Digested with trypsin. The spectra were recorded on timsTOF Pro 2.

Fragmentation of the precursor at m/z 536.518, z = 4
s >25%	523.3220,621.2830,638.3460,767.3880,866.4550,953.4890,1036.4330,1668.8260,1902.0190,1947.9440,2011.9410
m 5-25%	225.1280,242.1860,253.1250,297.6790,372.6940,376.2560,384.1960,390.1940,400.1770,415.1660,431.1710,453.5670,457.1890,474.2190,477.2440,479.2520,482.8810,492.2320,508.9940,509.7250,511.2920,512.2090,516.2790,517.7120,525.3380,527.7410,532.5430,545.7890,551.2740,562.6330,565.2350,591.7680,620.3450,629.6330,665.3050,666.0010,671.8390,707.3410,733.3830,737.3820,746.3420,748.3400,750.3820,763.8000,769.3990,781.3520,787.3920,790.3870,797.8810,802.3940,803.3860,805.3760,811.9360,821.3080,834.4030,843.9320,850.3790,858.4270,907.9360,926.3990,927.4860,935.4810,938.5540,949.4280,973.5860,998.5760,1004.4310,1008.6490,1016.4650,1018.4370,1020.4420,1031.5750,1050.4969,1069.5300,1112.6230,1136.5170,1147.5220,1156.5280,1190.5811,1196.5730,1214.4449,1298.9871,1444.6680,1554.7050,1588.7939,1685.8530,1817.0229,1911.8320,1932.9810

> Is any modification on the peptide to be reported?
Yes: oxidation on M8.

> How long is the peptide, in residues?
Its length is 18 residues.

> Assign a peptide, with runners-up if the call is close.
LQSELKTM[+15.9949]QDSVEDFKTK
Certainty: 0.99

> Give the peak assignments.
767.3880 y6, 638.3460 y5, 1668.8260 y14-NH3, 866.4550 y7, 2011.9410 y17-H2O, 523.3220 y4, 953.4890 y8, 1444.6680 y12, 1685.8530 y14, 1196.5730 y10, 620.3450 y5-H2O, 935.4810 y8-H2O, 1190.5811 b10, 376.2560 y3, 384.1960 y6++, 907.9360 y15++, 1050.4969 y9-H2O, 834.4030 y14-H2O++, 477.2440 y8++

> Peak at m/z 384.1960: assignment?
Assignment for m/z 384.1960: y6++, i.e. the last 6 residues (EDFKTK), charge 2+.

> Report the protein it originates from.
Keratin, type II cytoskeletal 4 (KRT4, P19013), residues 209 to 226.

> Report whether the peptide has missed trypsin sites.
2; cleavage was missed after K6 and K16.